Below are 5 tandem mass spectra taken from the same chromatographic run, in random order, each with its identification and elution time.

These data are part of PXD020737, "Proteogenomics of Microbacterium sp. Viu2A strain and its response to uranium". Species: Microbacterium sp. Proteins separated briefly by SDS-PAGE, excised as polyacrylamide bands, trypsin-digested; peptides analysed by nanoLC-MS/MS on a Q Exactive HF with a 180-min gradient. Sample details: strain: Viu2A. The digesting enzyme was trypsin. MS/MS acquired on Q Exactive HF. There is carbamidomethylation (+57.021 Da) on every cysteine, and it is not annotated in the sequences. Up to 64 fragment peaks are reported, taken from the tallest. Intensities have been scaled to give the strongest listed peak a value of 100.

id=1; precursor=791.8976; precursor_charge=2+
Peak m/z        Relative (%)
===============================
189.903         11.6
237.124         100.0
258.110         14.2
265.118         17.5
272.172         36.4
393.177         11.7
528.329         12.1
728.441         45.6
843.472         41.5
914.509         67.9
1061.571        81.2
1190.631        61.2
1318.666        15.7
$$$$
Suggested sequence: TYQEFADSLQKPR
ID confidence: 99%
Other candidates: n/a
Peak annotations: {"237.124": "a2", "1061.571": "y9", "914.509": "y8", "1190.631": "y10", "728.441": "y6", "843.472": "y7", "272.172": "y2", "265.118": "b2", "1318.666": "y11", "258.110": "internal QE", "528.329": "y4", "393.177": "b3"}
RT (min): 53.2

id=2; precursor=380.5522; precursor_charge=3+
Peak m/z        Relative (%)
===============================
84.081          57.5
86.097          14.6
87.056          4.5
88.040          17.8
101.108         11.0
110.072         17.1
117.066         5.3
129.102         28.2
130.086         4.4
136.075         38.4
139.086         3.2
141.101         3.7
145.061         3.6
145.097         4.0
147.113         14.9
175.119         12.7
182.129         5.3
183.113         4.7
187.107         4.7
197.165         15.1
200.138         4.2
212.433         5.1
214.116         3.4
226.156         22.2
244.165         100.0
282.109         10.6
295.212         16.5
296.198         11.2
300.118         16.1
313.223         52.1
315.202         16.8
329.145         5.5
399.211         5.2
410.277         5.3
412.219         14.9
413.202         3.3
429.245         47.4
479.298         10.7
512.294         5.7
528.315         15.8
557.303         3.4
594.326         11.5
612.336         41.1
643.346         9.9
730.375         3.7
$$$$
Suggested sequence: KALPSDVNAPK
ID confidence: 99%
Other candidates: n/a
Peak annotations: {"244.165": "y2", "84.081": "immonium K-NH3", "313.223": "b3", "429.245": "y4", "612.336": "b6", "129.102": "y1-H2O", "226.156": "y2-H2O", "88.040": "immonium D", "315.202": "y3", "295.212": "b3-H2O", "300.118": "internal PSD", "528.315": "y5", "412.219": "y4-NH3", "147.113": "y1", "86.097": "immonium L/I", "594.326": "b6-H2O", "296.198": "b3-NH3", "101.108": "a1", "479.298": "b5-H2O", "282.109": "internal PSD-H2O", "643.346": "y6", "329.145": "internal DVN", "410.277": "b4", "182.129": "b2-H2O", "183.113": "b2-NH3", "87.056": "immonium N", "130.086": "y1-NH3", "200.138": "b2", "730.375": "y7", "214.116": "internal VN", "413.202": "internal LPSD"}
RT (min): 20.7

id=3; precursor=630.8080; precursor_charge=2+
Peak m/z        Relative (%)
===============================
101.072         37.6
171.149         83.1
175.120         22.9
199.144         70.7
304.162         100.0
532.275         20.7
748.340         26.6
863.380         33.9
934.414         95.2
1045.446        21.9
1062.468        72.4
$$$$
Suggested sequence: VVQADSELDER
ID confidence: 99%
Other candidates: n/a
Peak annotations: {"304.162": "y2", "934.414": "y8", "171.149": "a2", "1062.468": "y9", "199.144": "b2", "101.072": "immonium Q", "863.380": "y7", "748.340": "y6", "175.120": "y1", "1045.446": "y9-NH3", "532.275": "y4"}
RT (min): 32.2

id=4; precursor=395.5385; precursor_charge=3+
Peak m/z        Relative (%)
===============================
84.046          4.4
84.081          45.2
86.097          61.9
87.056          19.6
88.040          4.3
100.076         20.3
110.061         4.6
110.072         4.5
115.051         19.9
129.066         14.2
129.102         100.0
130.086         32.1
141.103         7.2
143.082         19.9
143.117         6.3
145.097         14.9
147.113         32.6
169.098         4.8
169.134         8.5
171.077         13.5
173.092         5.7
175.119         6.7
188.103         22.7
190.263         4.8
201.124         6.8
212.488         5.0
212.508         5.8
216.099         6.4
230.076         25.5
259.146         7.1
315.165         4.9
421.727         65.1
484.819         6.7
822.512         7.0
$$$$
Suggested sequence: GGDLPVEERGR
ID confidence: 99%
Other candidates: n/a
Peak annotations: {"421.727": "y7++", "86.097": "immonium L/I", "230.076": "b3", "115.051": "b2", "87.056": "a2", "259.146": "y4++", "175.119": "y1", "84.046": "immonium E-H2O", "88.040": "immonium D"}
RT (min): 21.8

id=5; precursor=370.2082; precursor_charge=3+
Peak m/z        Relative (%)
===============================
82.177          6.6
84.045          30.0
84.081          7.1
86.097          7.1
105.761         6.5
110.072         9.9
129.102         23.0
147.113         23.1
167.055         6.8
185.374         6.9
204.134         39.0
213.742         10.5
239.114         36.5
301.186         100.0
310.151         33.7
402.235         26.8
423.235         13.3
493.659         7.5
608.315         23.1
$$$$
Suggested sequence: THAIGQVTPGK
ID confidence: 99%
Other candidates: n/a
Peak annotations: {"301.186": "y3", "204.134": "y2", "239.114": "b2", "310.151": "b3", "84.045": "immonium Q-NH3", "402.235": "y4", "608.315": "b6", "147.113": "y1", "129.102": "y1-H2O", "423.235": "b4", "110.072": "immonium H", "84.081": "immonium K-NH3", "86.097": "immonium L/I"}
RT (min): 17.8